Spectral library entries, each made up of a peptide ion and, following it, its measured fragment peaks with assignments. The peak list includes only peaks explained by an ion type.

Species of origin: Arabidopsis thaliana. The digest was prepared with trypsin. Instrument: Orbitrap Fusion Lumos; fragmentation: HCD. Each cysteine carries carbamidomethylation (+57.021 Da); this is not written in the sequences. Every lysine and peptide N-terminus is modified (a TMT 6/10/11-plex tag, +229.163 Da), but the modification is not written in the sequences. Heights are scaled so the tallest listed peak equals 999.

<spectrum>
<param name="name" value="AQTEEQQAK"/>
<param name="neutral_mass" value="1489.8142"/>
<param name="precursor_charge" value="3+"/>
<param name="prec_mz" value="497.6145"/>
<peak_mz>788.401 760.406 686.405 659.362 631.363 575.373 558.349 512.305 502.320 447.314 429.303 429.267 376.277 301.208 273.213 230.171</peak_mz>
<intensity>317 147 112 976 242 327 224 246 110 858 95 464 907 269 105 999</intensity>
<annotation>"b5+" "a5+" "y4-NH3+" "b4+" "a4+" "y3+" "y3-NH3+" "b3-H2O+" "a3+" "y2+" "y2-H2O+" "b2+" "y1+" "b1+" "a1+" "intact tag"</annotation>
</spectrum>
Confidence: very high

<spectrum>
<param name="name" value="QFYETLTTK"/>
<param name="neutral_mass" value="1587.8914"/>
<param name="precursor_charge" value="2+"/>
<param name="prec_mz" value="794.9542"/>
<peak_mz>1231.677 1112.580 1084.609 1066.602 1011.536 921.546 898.453 797.405 792.505 786.444 785.950 691.458 668.362 578.373 505.299 477.324 376.277 358.230 330.235 230.171 136.076</peak_mz>
<intensity>275 91 238 138 126 187 194 304 206 147 131 104 135 239 219 146 341 414 141 999 147</intensity>
<annotation>"y8+" "b7+" "y7+" "y7-H2O+" "b6+" "y6+" "b5+" "b4+" "y5+" "precursor-NH3++" "precursor-H2O++" "y4+" "b3+" "y3+" "b2+" "y2+" "y1+" "b1+" "a1+" "intact tag" "immonium Y"</annotation>
</spectrum>
Confidence: very high

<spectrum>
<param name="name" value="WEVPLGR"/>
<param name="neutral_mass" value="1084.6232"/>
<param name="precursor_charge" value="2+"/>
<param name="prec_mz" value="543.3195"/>
<peak_mz>854.497 670.389 644.360 616.365 545.292 442.278 425.251 416.251 230.170 215.114 175.119 158.093</peak_mz>
<intensity>243 320 999 130 815 344 282 170 988 161 637 166</intensity>
<annotation>"b5+" "y6+" "b3+" "a3+" "b2+" "y4+" "y4-NH3+" "b1+" "intact tag" "y2-NH3+" "y1+" "y1-NH3+"</annotation>
</spectrum>
Confidence: high

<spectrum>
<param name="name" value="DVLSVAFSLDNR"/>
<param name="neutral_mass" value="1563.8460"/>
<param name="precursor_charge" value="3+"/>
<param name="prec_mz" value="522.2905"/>
<peak_mz>1008.513 921.478 822.411 814.488 804.400 751.374 743.451 733.363 725.440 715.456 644.382 626.372 616.387 604.306 587.281 586.296 557.350 529.355 517.273 444.266 416.271 404.189 387.162 345.198 289.162 272.136 235.108 230.170 219.113 207.113 201.123 191.118 187.108 175.119 173.128 159.113 158.092 120.081</peak_mz>
<intensity>28 31 394 471 43 673 476 45 226 85 999 893 63 813 34 34 376 32 254 344 55 195 43 108 708 112 49 48 34 59 28 121 28 90 58 47 29 632</intensity>
<annotation>"y9+" "y8+" "y7+" "b6+" "y7-H2O+" "y6+" "b5+" "y6-H2O+" "b5-H2O+" "a5+" "b4+" "b4-H2O+" "a4+" "y5+" "y5-NH3+" "y5-H2O+" "b3+" "a3+" "y4+" "b2+" "a2+" "y3+" "y3-NH3+" "b1+" "y2+" "y2-NH3+" "int FS" "intact tag" "int AF" "int FS-CO" "int LS" "int AF-CO" "int SV" "y1+" "int LS-CO" "int SV-CO" "y1-NH3+" "immonium F"</annotation>
</spectrum>
Confidence: very high

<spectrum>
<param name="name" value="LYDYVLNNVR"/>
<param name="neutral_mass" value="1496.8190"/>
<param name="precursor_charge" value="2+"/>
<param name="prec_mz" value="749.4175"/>
<peak_mz>1224.646 1155.579 1110.605 996.559 992.517 975.492 883.477 877.490 860.463 855.481 784.408 740.907 714.426 621.345 615.361 506.319 502.273 485.248 371.204 343.255 315.260 274.188 230.170 229.093 228.134 175.119 158.092 136.076</peak_mz>
<intensity>108 513 141 220 266 52 568 804 76 61 485 135 96 664 102 130 62 102 87 382 247 71 999 53 72 484 65 191</intensity>
<annotation>"b8+" "y9+" "b7+" "b6+" "y8+" "y8-NH3+" "b5+" "y7+" "y7-NH3+" "a5+" "b4+" "precursor-NH3++" "y6+" "b3+" "y5+" "b2+" "y4+" "y4-NH3+" "y3-NH3+" "b1+" "a1+" "y2+" "intact tag" "int NN" "int LN" "y1+" "y1-NH3+" "immonium Y"</annotation>
</spectrum>
Confidence: very high

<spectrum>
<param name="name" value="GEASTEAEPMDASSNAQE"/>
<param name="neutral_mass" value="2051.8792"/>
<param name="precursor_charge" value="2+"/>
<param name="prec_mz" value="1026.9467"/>
<peak_mz>1418.629 1347.594 1329.582 1232.567 1204.568 1101.527 1004.475 986.465 976.480 875.432 857.422 847.437 804.395 786.384 776.400 675.352 657.342 647.357 574.304 546.310 502.198 487.272 459.277 416.235 415.165 388.240 360.152 347.156 344.128 330.130 314.146 287.192 276.119 273.120 259.093 258.109 230.170 229.101 202.082 200.103 186.088</peak_mz>
<intensity>36 160 31 48 25 73 999 74 254 535 34 80 583 70 130 139 38 45 176 25 40 126 55 135 122 47 61 28 273 30 28 28 73 51 147 213 73 40 51 65 33</intensity>
<annotation>"b12+" "b11+" "b11-H2O+" "b10+" "a10+" "b9+" "b8+" "b8-H2O+" "a8+" "b7+" "b7-H2O+" "a7+" "b6+" "b6-H2O+" "a6+" "b5+" "b5-H2O+" "a5+" "b4+" "a4+" "int PMDAS" "b3+" "a3+" "b2+" "int PMDA" "a2+" "int ASSN" "y3+" "int PMD" "y3-NH3+" "int NAQ" "b1+" "y2+" "int SNA" "y2-NH3+" "y2-H2O+" "intact tag" "int PM" "int SN" "int AQ" "int NA"</annotation>
</spectrum>
Confidence: very high